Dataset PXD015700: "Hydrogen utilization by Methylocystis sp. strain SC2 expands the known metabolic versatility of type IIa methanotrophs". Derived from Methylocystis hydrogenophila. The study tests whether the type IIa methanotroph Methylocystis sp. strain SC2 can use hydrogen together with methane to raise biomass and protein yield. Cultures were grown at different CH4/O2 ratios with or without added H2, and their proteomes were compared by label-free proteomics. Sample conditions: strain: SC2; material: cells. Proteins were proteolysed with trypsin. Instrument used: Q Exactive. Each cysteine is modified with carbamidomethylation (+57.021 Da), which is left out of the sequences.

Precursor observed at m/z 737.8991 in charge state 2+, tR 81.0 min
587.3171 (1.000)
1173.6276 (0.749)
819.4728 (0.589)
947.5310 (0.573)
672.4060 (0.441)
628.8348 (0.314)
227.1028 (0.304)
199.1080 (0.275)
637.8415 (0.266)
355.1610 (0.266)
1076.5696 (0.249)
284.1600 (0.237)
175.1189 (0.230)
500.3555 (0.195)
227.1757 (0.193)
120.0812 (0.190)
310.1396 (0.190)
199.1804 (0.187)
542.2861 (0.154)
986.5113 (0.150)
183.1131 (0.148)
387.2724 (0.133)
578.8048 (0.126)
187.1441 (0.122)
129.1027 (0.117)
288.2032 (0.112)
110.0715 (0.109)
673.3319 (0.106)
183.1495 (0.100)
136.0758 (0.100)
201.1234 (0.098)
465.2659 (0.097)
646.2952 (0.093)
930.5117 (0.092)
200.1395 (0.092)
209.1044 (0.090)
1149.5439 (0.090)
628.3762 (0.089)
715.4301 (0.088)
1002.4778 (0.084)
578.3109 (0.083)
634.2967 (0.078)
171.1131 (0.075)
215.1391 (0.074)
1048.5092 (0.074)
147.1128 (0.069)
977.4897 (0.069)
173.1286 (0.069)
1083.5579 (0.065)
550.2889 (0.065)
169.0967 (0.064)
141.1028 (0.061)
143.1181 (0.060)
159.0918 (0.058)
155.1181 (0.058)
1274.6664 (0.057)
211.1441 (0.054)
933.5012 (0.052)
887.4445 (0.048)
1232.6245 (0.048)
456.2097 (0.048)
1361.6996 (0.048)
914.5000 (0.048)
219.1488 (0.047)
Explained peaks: 587.3171 y10++ | 1173.6276 y10+ | 819.4728 y7+ | 947.5310 y8+ | 672.4060 y6+ | 628.8348 y11-H2O++ | 227.1028 int PE | 199.1080 int TP | 637.8415 y11++ | 355.1610 int PEQ | 1076.5696 y9+ | 284.1600 b3-H2O+ | 175.1189 y1+ | 500.3555 y4+ | 120.0812 F immonium | 183.1131 b2-H2O+ | 387.2724 y3+ | 578.8048 y10-NH3++ | 288.2032 y2+ | 201.1234 b2+ | 465.2659 y8-H2O++ | 930.5117 y8-NH3+ | 578.3109 y10-H2O++ | 171.1131 int TP-CO | 173.1286 a2+ | 1274.6664 y11+ | 456.2097 int TPEQ | 1361.6996 y12+
Peptide candidates:
1. LSTPEQFGDIVIR (very high)
PTMs: none
Monoisotopic mass: 1473.7827 Da
Explained intensity: 69%
Bonds covered: 11 of 12
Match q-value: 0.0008